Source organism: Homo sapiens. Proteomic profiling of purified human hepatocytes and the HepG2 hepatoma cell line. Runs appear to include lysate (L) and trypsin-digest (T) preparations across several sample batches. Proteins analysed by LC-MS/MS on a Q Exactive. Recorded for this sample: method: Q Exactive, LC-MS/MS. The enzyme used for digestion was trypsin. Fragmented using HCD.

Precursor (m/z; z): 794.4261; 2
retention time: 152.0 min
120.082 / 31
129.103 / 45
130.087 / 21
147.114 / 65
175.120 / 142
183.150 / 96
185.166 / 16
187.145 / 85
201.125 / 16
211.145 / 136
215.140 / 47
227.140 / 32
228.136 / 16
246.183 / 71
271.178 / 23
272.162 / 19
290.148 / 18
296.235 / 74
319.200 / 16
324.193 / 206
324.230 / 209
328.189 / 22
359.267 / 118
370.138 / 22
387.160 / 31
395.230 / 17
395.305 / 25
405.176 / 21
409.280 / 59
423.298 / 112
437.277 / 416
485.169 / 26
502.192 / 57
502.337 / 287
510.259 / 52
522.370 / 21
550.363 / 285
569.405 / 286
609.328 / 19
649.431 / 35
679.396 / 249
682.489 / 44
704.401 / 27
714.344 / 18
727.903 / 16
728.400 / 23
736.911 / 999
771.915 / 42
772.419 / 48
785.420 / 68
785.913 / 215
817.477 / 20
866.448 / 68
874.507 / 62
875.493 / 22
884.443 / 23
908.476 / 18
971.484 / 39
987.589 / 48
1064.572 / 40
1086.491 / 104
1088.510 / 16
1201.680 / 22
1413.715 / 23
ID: N[Deamidated]DRDVLGISDTLIR
Chance of being right: 99%
Other possibilities: none close
Formula: C66H114N20O25
Theoretical neutral mass: 1586.8264 Da
Mass error: +7.1 ppm
Explained intensity: 48%
Cleavages seen: 11 of 13
Protein match: Cystathionine gamma-lyase (CTH, P32929)
Position in protein: 362-375
Taxon: Homo sapiens
Order taken from the database: T11-I13
Fragment ions:
120.082 / 31 "?"
129.103 / 45 "?"
130.087 / 21 "?"
147.114 / 65 "?"
175.120 / 142 "y1"
183.150 / 96 "?"
185.166 / 16 "?"
187.145 / 85 "int(TL-CO)"
201.125 / 16 "int(IS)"
211.145 / 136 "?"
215.140 / 47 "int(TL)"
227.140 / 32 "?"
228.136 / 16 "?"
246.183 / 71 "?"
271.178 / 23 "y2-NH3"
272.162 / 19 "?"
290.148 / 18 "?"
296.235 / 74 "?"
319.200 / 16 "?"
324.193 / 206 "?"
324.230 / 209 "?"
328.189 / 22 "int(DVL)"
359.267 / 118 "?"
370.138 / 22 "b3-NH3"
387.160 / 31 "b3"
395.230 / 17 "?"
395.305 / 25 "?"
405.176 / 21 "?"
409.280 / 59 "?"
423.298 / 112 "?"
437.277 / 416 "?"
485.169 / 26 "b4-NH3"
502.192 / 57 "b4"
502.337 / 287 "y4"
510.259 / 52 "?"
522.370 / 21 "?"
550.363 / 285 "?"
569.405 / 286 "?"
609.328 / 19 "?"
649.431 / 35 "?"
679.396 / 249 "y12^2"
682.489 / 44 "?"
704.401 / 27 "y6"
714.344 / 18 "b6"
727.903 / 16 "y13-H2O^2"
728.400 / 23 "y13-NH3^2"
736.911 / 999 "y13^2"
771.915 / 42 "?"
772.419 / 48 "?"
785.420 / 68 "precursor-H2O^2"
785.913 / 215 "precursor-NH3^2"
817.477 / 20 "y7"
866.448 / 68 "b8-H2O"
874.507 / 62 "y8"
875.493 / 22 "?"
884.443 / 23 "b8"
908.476 / 18 "?"
971.484 / 39 "b9"
987.589 / 48 "y9"
1064.572 / 40 "?"
1086.491 / 104 "?"
1088.510 / 16 "?"
1201.680 / 22 "y11"
1413.715 / 23 "b13"